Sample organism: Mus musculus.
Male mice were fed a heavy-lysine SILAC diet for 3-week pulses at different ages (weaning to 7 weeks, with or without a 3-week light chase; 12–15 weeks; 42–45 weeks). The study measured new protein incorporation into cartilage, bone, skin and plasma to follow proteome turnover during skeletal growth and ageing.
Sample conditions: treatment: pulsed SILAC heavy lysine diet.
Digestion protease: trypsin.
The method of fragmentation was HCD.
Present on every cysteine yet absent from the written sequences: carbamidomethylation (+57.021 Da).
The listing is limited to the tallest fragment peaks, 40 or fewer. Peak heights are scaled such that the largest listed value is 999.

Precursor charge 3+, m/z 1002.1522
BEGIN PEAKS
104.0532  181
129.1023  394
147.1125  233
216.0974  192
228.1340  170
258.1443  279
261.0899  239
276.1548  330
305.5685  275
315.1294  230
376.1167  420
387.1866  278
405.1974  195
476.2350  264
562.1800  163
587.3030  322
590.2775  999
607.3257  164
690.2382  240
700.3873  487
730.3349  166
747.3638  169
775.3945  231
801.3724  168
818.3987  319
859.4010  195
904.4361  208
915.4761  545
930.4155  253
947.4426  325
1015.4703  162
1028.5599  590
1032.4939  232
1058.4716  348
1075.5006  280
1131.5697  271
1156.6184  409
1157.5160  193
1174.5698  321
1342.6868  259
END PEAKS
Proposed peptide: KLETDISQIQGEMEDIVQEAR[+0.9840]NAEEK (prob. 0.90)
Modified residues: citrullination on R21
Theoretical neutral mass: 3003.4343 Da
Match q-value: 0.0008
Residues whose order the peaks leave open: K1-D5, S7-Q8, M13-D15
Annotation:
y5	590.2775
b9	1028.5599
b8	915.4761
b6	700.3873
int. MED	376.1167
b10	1156.6184
y1-18	129.1023
y9-17	1058.4716
y2	276.1548
y8	947.4426
b5	587.3030
y10	1174.5698
y7	818.3987
y9	1075.5006
y2-18	258.1443
y3-18	387.1866
y4	476.2350
b12	1342.6868
y8-17	930.4155
int. EM	261.0899
y1	147.1125
int. QGE	315.1294
y3	405.1974
b15(2+)	859.4010
int. SQ	216.0974
imm. M	104.0532
int. VQ	228.1340
y6	747.3638
y7-17	801.3724
y6-17	730.3349
b11(2+)	607.3257